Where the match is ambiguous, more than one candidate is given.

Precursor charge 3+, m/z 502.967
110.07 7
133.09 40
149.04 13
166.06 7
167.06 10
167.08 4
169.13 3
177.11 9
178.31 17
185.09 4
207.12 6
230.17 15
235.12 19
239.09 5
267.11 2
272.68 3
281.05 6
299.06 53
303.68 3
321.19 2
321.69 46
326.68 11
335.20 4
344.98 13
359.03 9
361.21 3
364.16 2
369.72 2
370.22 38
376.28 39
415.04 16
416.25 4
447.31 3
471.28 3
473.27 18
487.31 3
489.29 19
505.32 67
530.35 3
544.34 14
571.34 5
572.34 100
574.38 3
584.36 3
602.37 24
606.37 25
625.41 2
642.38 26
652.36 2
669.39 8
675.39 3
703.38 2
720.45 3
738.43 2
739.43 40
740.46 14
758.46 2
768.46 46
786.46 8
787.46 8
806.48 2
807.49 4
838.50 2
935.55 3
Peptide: [TMT6plex]-WGVPVPHEK[TMT6plex]
Confidence: 0.99
PTMs: a TMT 6/10/11-plex tag on the N-terminus and a TMT 6/10/11-plex tag on K9; Chemical formula: C66[13C]8H113N15[15N]2O16; Calculated monoisotopic mass: 1505.8760 Da; Bonds covered: 8 of 8; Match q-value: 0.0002; Order not fixed by the main ion series: none
Labelled peaks:
110.07 7 imm(H)
133.09 40 unassigned
149.04 13 unassigned
166.06 7 unassigned
167.06 10 unassigned
167.08 4 unassigned
169.13 3 unassigned
177.11 9 unassigned
178.31 17 unassigned
185.09 4 unassigned
207.12 6 int PH-CO
230.17 15 tag ion
235.12 19 int PH
239.09 5 unassigned
267.11 2 int HE
272.68 3 unassigned
281.05 6 unassigned
299.06 53 unassigned
303.68 3 unassigned
321.19 2 unassigned
321.69 46 y3++
326.68 11 unassigned
335.20 4 unassigned
344.98 13 unassigned
359.03 9 unassigned
361.21 3 y4-H2O++
364.16 2 int PHE
369.72 2 unassigned
370.22 38 y4++
376.28 39 y1
415.04 16 unassigned
416.25 4 b1
447.31 3 unassigned
471.28 3 unassigned
473.27 18 b2
487.31 3 y2-H2O
489.29 19 unassigned
505.32 67 y2
530.35 3 unassigned
544.34 14 a3
571.34 5 unassigned
572.34 100 b3
574.38 3 unassigned
584.36 3 unassigned
602.37 24 unassigned
606.37 25 unassigned
625.41 2 unassigned
642.38 26 y3
652.36 2 unassigned
669.39 8 b4
675.39 3 unassigned
703.38 2 unassigned
720.45 3 unassigned
738.43 2 unassigned
739.43 40 y4
740.46 14 a5
758.46 2 unassigned
768.46 46 b5
786.46 8 unassigned
787.46 8 unassigned
806.48 2 unassigned
807.49 4 unassigned
838.50 2 y5
935.55 3 y6

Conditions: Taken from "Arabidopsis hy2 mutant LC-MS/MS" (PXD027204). The sample material stems from Arabidopsis thaliana. Conditions of this sample: strain: Col-4; material: seedlings; genotype: wild type; medium: half-strength Murashige and Skoog, 1% sucrose, agar; fraction: 5. Proteolytic enzyme: trypsin. The fragmentation method was HCD, and the measurements were made on Orbitrap Fusion Lumos.